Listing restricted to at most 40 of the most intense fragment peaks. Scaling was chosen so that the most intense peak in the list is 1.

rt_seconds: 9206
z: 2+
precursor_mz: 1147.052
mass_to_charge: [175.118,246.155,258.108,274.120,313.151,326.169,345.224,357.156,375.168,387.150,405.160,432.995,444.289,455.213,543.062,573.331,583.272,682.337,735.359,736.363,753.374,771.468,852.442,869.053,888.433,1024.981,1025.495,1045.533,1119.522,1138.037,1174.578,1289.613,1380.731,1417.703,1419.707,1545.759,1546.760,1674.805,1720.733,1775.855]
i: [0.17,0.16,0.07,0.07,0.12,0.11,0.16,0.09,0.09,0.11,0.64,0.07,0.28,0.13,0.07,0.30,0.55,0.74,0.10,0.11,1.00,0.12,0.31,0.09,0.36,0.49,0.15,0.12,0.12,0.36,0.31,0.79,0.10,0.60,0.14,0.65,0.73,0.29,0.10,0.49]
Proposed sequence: MLC[Carbamidomethyl]LTEGAKDEC[Carbamidomethyl]NVVEVVAR, probability 0.99
Modified residues: carbamidomethylation on C3 and carbamidomethylation on C12
Formula: C94H161N27O33S3
Calculated mass: 2292.0912 Da
Protein match: Nucleoplasmin-3 (NPM3, O75607)
Protein positions: 68-87
Taxon: Homo sapiens
Observed mass: 2292.089 Da
Ion assignments:
- y1, 175.118
- y2, 246.155
- int(EGA), 258.108
- int(LC[Carbamidomethyl]), 274.120
- y3, 345.224
- int(C[Carbamidomethyl]LT-H2O), 357.156
- int(C[Carbamidomethyl]LT), 375.168
- b3-H2O, 387.150
- b3, 405.160
- y4, 444.289
- y5, 573.331
- y13-NH3++, 736.363
- y7, 771.468
- y16++, 888.433
- y18++, 1024.981
- y9, 1045.533
- b10, 1119.522
- precursor-H2O++, 1138.037
- y10, 1174.578
- y11, 1289.613
- y12, 1417.703
- y14, 1545.759
- y14 isotope, 1546.760
- y15, 1674.805
- b15, 1720.733
- y16, 1775.855

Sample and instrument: The analysed material came from Homo sapiens. The sample: strain: K562; treatment: none (nuclear proteome); extract: nuclear extract, FASP digest; method: label-free, UPS2 spike-in. Ion dissociation was performed by HCD.